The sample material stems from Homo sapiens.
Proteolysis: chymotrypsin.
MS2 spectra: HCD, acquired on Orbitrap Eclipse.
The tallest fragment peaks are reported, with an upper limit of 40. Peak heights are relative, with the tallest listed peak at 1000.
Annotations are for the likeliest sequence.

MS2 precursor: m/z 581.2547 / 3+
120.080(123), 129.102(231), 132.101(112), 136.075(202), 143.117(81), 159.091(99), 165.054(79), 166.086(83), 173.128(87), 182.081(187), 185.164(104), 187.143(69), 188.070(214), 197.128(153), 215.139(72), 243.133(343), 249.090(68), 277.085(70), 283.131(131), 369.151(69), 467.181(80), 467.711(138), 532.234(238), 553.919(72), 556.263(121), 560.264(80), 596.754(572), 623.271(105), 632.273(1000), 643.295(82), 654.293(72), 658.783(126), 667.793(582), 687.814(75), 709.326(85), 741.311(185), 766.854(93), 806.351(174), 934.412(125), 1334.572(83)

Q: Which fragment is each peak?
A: [(632.273, "b10^2+"), (667.793, "b11^2+"), (596.754, "b9^2+"), (243.133, "y2-18"), (532.234, "b8^2+"), (136.075, "imm. Y"), (741.311, "b12^2+"), (806.351, "b6"), (467.711, "b7^2+"), (658.783, "b11-18^2+"), (934.412, "b7"), (120.080, "imm. F"), (556.263, "b4"), (132.101, "y1"), (623.271, "b10-18^2+"), (1334.572, "b11"), (643.295, "b5"), (277.085, "int. M[Oxidation]E"), (249.090, "int. M[Oxidation]E-28")]

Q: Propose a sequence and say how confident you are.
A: FRDHSYQEEAAM[Oxidation]EL
Confidence: confident

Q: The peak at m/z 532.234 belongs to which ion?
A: m/z 532.234 corresponds to b8^2+, i.e. the first 8 residues (FRDHSYQE), charge 2+.

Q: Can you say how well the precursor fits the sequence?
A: The calculated value is m/z 581.2544, and the resulting error is +0.5 ppm.